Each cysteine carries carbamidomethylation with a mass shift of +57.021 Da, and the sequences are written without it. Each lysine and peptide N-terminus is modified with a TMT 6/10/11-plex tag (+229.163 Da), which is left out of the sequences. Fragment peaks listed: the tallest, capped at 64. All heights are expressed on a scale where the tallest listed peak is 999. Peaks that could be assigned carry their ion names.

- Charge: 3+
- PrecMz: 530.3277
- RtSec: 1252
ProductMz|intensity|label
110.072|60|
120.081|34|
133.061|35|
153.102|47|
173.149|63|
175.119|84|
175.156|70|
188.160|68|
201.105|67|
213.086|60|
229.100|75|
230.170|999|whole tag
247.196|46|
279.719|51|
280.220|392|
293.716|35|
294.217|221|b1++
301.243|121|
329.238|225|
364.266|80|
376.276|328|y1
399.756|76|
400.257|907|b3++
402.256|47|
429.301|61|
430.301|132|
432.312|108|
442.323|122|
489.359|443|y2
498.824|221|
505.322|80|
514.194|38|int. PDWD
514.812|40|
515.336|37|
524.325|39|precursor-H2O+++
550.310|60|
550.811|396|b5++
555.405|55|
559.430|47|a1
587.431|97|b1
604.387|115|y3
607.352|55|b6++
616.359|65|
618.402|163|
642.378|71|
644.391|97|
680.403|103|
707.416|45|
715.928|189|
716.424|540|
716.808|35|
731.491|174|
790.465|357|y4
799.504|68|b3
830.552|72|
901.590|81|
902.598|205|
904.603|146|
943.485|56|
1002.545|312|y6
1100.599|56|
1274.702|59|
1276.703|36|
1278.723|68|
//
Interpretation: KPDWDLK, probability 99%
PTMs: only the fixed ones
Molecular formula: C66[13C]12H124N13[15N]3O18
Monoisotopic mass: 1587.9593 Da
Mass error: +1.2 ppm
Explained intensity: 47%
Bond coverage: 5 of 6
Measured neutral mass: 1587.961 Da

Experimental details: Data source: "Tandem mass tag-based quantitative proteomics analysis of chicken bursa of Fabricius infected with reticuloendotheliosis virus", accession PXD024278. Sample from Gallus gallus. Sample conditions: strain: specific-pathogen-free chicken; material: bursa of Fabricius; fraction: 5. Digest: trypsin. Instrument: Q Exactive Plus; fragmentation: HCD.